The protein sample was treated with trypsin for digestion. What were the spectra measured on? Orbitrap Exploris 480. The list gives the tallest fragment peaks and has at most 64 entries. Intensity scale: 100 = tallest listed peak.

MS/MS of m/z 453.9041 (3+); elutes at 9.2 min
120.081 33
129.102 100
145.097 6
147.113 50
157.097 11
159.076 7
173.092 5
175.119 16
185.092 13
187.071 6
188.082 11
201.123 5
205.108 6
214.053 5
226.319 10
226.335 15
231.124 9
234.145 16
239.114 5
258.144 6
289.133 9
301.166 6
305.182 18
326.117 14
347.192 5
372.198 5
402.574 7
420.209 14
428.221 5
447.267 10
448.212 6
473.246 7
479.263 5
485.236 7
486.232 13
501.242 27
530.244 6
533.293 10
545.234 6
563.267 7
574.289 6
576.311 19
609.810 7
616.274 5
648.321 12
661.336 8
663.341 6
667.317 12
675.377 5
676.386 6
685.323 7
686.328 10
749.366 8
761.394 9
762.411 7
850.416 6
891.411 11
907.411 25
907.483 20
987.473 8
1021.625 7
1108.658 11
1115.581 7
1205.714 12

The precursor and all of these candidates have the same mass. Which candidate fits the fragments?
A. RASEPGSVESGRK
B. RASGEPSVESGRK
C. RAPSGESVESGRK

Best fit: B

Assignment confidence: 0.99
Fragment matches: {"y1": 147.113, "y4": 447.267, "y5": 576.311, "y6": 675.377, "y7": 762.411, "b4": 372.198, "b5": 501.242, "b7": 685.323, "y1-H2O": 129.102, "b7-H2O": 667.317, "a5": 473.246}